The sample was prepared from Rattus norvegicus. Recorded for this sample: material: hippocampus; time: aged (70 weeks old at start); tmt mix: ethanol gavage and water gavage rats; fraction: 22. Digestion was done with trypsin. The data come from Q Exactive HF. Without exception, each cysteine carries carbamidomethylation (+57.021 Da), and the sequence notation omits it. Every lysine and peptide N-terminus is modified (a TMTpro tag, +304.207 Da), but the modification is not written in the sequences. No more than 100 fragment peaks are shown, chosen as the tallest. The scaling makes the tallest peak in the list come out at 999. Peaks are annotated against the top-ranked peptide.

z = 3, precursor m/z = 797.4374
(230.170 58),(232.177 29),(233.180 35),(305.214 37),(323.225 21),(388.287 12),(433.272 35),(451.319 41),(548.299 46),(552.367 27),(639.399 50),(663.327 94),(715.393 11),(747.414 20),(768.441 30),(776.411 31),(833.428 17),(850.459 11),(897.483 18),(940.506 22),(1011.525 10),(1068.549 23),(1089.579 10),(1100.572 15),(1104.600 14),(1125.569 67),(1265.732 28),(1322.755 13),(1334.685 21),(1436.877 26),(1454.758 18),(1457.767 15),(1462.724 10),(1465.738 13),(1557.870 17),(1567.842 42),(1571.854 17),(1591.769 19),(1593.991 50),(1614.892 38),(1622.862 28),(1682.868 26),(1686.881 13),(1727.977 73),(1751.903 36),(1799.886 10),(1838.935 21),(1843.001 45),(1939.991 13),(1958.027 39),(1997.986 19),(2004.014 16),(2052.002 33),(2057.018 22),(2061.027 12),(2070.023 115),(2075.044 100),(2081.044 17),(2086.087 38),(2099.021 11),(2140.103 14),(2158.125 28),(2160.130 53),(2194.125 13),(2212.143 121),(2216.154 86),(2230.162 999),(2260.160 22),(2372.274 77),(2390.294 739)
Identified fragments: 451.319 y1; 552.367 y2; 639.399 y3; 768.441 y4; 897.483 y5; 1011.525 y6; 1068.549 y7; 1125.569 y8; 1557.870 y9; 1614.892 y10; 1727.977 y11; 1843.001 y12; 1958.027 y13; 433.272 b1; 548.299 b2; 663.327 b3; 776.411 b4; 833.428 b5; 1265.732 b6; 1322.755 b7; 747.414 b9++; 1622.862 b10; 1751.903 b11; 1838.935 b12; 1939.991 b13; 2390.294 parent; 305.214 intact tag
Proposed peptides:
1) QDDLGKGGNEESTK (prob. 0.99)
Molecular formula: C82[13C]21H171N21[15N]6O36; Error: -0.1 ppm; Share of listed intensity explained: 41%; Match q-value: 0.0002; Source protein: Superoxide dismutase [Cu-Zn] (Sod1, P07632); Protein positions: 124-137; Taxon: Rattus norvegicus